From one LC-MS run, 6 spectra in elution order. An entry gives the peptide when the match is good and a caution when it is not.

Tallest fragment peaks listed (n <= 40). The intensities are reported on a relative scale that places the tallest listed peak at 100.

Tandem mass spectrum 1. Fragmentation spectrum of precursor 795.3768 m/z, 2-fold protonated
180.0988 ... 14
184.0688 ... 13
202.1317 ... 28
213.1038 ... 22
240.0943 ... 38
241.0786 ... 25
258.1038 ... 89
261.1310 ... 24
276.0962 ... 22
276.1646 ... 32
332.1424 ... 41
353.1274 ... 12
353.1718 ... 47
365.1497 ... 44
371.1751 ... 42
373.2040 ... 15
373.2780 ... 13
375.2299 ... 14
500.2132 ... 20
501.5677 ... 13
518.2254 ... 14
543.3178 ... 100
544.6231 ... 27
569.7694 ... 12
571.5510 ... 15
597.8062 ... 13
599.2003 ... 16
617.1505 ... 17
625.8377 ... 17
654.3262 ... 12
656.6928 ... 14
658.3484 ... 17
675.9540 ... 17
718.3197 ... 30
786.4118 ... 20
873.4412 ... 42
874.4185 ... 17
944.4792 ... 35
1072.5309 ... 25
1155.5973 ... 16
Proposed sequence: EQLM(+15.99)QASQDPAVTR
Match confidence: almost certain
Formula: C64H108N20O25S
Residues whose order the peaks leave open: E1-Q2, L3-M4, P10-A11, T13-R14
Explained peaks:
mz,ion
240.0943,b2-H2O
241.0786,b2-NH3
258.1038,b2
276.1646,y2
375.2299,y3
500.2132,b4-H2O
518.2254,b4
543.3178,y5
658.3484,y6
786.4118,y7
873.4412,y8
944.4792,y9
1072.5309,y10

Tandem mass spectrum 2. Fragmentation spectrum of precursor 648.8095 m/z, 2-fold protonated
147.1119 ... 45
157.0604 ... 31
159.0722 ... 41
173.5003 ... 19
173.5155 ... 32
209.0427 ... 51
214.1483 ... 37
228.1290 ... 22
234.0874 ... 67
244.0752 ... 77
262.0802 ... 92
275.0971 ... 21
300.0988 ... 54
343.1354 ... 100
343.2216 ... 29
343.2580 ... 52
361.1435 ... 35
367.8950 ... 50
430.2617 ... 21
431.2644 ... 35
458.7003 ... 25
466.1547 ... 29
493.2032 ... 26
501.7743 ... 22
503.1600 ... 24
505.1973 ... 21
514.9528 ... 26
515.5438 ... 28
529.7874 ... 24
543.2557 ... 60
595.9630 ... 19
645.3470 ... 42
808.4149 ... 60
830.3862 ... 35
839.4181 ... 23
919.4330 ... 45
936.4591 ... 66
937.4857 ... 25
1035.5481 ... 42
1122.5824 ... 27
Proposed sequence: C[+71.0371]SVQYNTSPVK
Match confidence: highly likely
Explained peaks:
mz,ion
147.1119,y1
234.0874,a2
244.0752,b2-H2O
262.0802,b2
343.1354,b3-H2O
430.2617,y4
645.3470,y6
808.4149,y7
919.4330,y8-NH3
936.4591,y8
1035.5481,y9
1122.5824,y10

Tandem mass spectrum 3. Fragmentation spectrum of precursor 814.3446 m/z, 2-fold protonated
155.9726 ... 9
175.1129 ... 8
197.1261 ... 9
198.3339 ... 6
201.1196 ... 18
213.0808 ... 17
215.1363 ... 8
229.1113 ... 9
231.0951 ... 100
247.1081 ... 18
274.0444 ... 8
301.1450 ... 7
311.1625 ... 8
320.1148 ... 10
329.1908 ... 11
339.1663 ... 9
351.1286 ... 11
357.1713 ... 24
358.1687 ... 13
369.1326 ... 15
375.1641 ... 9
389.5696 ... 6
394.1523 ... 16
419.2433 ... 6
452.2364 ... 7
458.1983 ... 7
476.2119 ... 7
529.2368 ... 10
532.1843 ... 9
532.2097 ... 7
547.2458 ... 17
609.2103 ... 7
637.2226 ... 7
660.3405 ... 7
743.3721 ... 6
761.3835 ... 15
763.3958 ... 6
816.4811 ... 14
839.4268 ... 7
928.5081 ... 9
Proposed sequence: M[+15.9949]VQTALTPDSC[+71.0371]YPD
Match confidence: highly likely
Explained peaks:
mz,ion
197.1261,int LT-H2O
213.0808,y2-H2O
215.1363,int LT
231.0951,y2
247.1081,b2
301.1450,int QTA
375.1641,b3
394.1523,y3
458.1983,b4-H2O
476.2119,b4
529.2368,b5-H2O
547.2458,b5
637.2226,y5-H2O
660.3405,b6
743.3721,b7-H2O
761.3835,b7

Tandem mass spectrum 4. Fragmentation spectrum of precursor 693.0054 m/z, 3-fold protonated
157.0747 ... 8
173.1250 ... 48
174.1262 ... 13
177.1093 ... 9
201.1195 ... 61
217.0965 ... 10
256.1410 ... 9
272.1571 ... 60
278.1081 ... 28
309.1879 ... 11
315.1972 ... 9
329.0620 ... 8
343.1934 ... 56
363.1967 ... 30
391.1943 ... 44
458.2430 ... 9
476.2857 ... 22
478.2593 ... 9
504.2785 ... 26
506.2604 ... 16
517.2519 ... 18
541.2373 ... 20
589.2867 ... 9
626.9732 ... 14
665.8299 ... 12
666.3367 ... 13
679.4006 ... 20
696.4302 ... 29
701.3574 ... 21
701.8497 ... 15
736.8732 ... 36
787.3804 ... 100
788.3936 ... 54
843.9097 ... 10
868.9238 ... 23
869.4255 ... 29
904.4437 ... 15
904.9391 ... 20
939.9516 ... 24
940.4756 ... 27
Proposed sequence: GGYILPWQEPAM(+15.99)NTQLSR
Match confidence: about even
Explained peaks:
mz,ion
278.1081,b3
343.1934,int TQL
363.1967,a4
391.1943,b4
476.2857,a5
504.2785,b5
517.2519,y9(2+)
541.2373,int PWQE
701.3574,y6-NH3
787.3804,y13(2+)
843.9097,y14(2+)

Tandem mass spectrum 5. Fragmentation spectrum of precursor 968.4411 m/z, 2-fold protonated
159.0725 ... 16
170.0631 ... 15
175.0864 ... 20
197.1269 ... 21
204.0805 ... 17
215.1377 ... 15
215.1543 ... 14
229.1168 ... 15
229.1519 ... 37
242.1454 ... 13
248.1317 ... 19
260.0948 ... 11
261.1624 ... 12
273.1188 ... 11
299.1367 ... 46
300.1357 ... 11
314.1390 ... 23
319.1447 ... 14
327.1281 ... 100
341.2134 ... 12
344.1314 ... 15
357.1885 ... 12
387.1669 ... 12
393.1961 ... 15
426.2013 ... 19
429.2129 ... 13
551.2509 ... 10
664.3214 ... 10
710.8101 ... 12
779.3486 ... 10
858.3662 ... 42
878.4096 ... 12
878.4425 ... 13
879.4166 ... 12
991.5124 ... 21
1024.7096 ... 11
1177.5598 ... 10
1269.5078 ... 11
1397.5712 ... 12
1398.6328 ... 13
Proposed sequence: YYVLGATFYPGPEC[+71.0371]ER
Match confidence: about even
Explained peaks:
mz,ion
299.1367,a2
327.1281,b2
426.2013,b3
858.3662,y7
878.4096,y15-NH3(2+)

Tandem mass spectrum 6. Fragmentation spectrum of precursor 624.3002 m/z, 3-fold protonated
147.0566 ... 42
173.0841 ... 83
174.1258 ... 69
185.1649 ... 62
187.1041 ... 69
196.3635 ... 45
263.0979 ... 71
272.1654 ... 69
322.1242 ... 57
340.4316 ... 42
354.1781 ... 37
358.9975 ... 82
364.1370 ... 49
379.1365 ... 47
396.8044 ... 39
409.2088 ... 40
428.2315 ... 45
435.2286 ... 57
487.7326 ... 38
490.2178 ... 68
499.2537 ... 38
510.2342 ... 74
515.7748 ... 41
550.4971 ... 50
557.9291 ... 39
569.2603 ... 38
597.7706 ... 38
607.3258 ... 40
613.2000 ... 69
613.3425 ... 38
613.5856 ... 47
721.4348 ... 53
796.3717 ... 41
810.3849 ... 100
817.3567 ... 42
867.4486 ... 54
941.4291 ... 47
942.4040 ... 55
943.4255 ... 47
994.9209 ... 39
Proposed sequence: ATGGASVVC[+71.0371]LMNNFYPR
Match confidence: about even
Explained peaks:
mz,ion
435.2286,y3
810.3849,y6
941.4291,y7

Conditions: The study asks how the cyanotoxin microcystin-LR affects chronic kidney disease progression through the gut–kidney axis, using gut microbiome and gut host proteome profiling. Animals were in four groups: control, microcystin-LR exposure, adenine-induced kidney disease, and adenine plus microcystin-LR, with repeat injections per animal. Sample conditions: treatment: microcystin-LR. Enzyme: trypsin.